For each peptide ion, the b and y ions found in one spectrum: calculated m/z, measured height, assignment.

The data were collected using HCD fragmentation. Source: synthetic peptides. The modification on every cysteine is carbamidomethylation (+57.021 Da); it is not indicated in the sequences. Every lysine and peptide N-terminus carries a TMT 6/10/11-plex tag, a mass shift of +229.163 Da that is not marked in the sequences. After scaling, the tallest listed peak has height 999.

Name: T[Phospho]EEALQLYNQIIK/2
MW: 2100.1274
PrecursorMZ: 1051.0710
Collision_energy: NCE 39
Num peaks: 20
376.276 999 y1
411.184 160 b1
489.360 659 y2
540.227 70 b2
602.444 280 y3
669.269 150 b3
730.502 150 y4
740.307 170 b4
844.545 230 y5
853.391 120 b5
981.449 140 b6
1007.609 270 y6
1094.533 60 b7
1120.693 160 y7
1248.751 100 y8
1257.597 20 b8
1361.835 60 y9
1432.873 40 y10
1561.915 20 y11
1690.958 30 y12

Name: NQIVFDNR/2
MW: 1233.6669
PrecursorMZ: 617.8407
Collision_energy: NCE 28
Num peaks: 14
175.119 60 y1
289.162 999 y2
344.213 50 b1
404.189 10 y3
472.272 70 b2
551.257 10 y4
585.356 100 b3
650.326 20 y5
684.424 90 b4
763.410 10 y6
831.493 20 b5
891.468 10 y7
946.520 310 b6
1060.562 10 b7

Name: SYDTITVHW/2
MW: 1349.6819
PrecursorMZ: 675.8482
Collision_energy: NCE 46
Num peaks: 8
205.097 40 y1
317.202 140 b1
342.156 120 y2
480.266 110 b2
595.292 999 b3
696.340 689 b4
809.424 180 b5
910.472 80 b6

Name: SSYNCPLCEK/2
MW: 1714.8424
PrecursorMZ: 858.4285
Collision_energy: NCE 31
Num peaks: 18
317.202 280 b1
376.276 470 y1
404.234 230 b2
505.318 210 y2
567.298 290 b3
665.349 340 y3
681.341 410 b4
778.433 40 y4
841.371 679 b5
875.486 999 y5
938.424 30 b6
1035.516 330 y6
1051.508 220 b7
1149.559 310 y7
1211.539 110 b8
1312.623 160 y8
1340.581 280 b9
1399.655 220 y9

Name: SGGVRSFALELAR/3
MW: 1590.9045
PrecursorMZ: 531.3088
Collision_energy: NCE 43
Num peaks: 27
175.119 999 y1
246.156 110 y2
317.202 70 b1
336.706 10 y6^2
343.711 180 b5^2
359.240 330 y3
374.224 90 b2
387.227 50 b6^2
431.245 509 b3
460.761 90 b7^2
488.283 230 y4
496.280 300 b8^2
530.314 260 b4
552.822 320 b9^2
601.367 250 y5
617.343 649 b10^2
638.362 40 y12^2
672.404 290 y6
673.885 80 b11^2
686.415 10 b5
709.404 80 b12^2
819.472 100 y7
906.504 160 y8
920.515 10 b7
991.552 10 b8
1104.636 10 b9
1233.679 40 b10

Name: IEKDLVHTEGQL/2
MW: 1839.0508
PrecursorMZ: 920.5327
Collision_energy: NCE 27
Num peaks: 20
317.182 10 y3
343.254 50 b1
472.297 70 b2
547.272 60 y5
578.871 60 b6^2
647.400 460 b7^2
684.331 310 y6
697.924 290 b8^2
762.445 669 b9^2
783.400 60 y7
790.956 230 b10^2
829.555 30 b3
854.985 999 b11^2
896.484 180 y8
944.582 230 b4
1011.511 30 y9
1057.666 70 b5
1156.734 260 b6
1293.793 60 b7
1368.768 30 y10

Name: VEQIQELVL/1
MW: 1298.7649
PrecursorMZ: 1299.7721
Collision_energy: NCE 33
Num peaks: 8
329.239 220 b1
458.281 410 b2
586.340 889 b3
699.424 589 b4
827.482 529 b5
956.525 999 b6
1069.609 729 b7
1168.677 430 b8

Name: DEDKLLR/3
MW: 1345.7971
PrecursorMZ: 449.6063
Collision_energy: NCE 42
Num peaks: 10
175.119 999 y1
288.203 80 y2
345.197 220 b1
379.776 310 y4^2
401.287 70 y3
437.290 50 y5^2
473.766 809 b4^2
501.811 170 y6^2
530.308 270 b5^2
589.267 569 b3

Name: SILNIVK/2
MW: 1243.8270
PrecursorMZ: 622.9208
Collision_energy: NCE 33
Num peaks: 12
317.202 420 b1
376.276 999 y1
430.286 649 b2
475.344 549 y2
543.370 480 b3
588.428 190 y3
657.413 470 b4
702.471 569 y4
770.497 430 b5
815.555 400 y5
869.566 360 b6
928.639 210 y6

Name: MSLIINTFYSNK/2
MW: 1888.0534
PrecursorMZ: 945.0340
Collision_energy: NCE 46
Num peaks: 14
361.211 450 b1
376.276 160 y1
448.243 999 b2
490.319 100 y2
561.327 739 b3
577.351 130 y3
674.411 350 b4
740.414 70 y4
787.495 100 b5
887.482 20 y5
901.538 60 b6
988.530 10 y6
1002.586 10 b7
1102.573 10 y7